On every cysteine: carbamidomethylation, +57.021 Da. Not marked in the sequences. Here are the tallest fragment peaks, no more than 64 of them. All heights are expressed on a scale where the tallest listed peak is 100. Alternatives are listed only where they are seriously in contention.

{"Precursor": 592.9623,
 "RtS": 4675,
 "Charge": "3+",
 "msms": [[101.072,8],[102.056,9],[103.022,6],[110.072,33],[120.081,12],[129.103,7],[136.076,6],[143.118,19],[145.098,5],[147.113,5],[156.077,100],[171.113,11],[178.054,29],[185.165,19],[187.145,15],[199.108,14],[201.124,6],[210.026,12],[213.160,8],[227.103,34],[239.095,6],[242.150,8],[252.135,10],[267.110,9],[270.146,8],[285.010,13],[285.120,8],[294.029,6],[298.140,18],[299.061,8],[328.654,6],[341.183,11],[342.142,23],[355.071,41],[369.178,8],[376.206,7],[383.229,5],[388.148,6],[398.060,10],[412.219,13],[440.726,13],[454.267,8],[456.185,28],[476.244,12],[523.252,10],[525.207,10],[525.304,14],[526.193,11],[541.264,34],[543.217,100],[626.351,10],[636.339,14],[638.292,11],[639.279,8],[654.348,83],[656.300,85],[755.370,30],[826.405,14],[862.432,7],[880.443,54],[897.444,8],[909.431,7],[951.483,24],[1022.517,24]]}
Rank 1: LPATAAEPEAAVISNGEH (near certain)
Mods: none
Calculated monoisotopic mass: 1775.8690 Da
Matched intensity: 80%
Bond coverage: 13 of 17
Protein match: Hydroxymethylglutaryl-CoA synthase, cytoplasmic (HMGCS1, Q01581)
Residues: 503-520
Labelled peaks: y1 = 156.08 | y5 = 543.22 | y6 = 656.30 | b7 = 654.35 | b9 = 880.44 | EP internal = 227.10 | PATAAE internal = 541.26 | imm H = 110.07 | y7 = 755.37 | y4 = 456.19 | b10 = 951.48 | b11 = 1022.52 | y3 = 342.14 | VI-CO internal = 185.17 | AV-CO internal = 143.12 | AEP internal = 298.14 | b6 = 525.30 | y8 = 826.41 | b7-H2O = 636.34 | EP-CO internal = 199.11 | PATAA internal = 412.22 | y6-H2O = 638.29 | AV internal = 171.11 | y5-NH3 = 526.19 | PATA internal = 341.18 | PAT-H2O internal = 252.14 | y5-H2O = 525.21 | a7 = 626.35 | y2-H2O = 267.11 | imm E = 102.06 | y2 = 285.12 | VI internal = 213.16 | PAT internal = 270.15 | y9 = 897.44 | AAV internal = 242.15 | AAEP internal = 369.18 | b5 = 454.27 | y6-NH3 = 639.28 | b9-H2O = 862.43 | SNGE internal = 388.15 | IS internal = 201.12 | y6^2 = 328.65 | b4 = 383.23

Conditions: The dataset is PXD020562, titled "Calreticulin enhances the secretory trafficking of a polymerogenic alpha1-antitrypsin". Species of origin: Homo sapiens. Protease: trypsin. Which fragmentation method? HCD.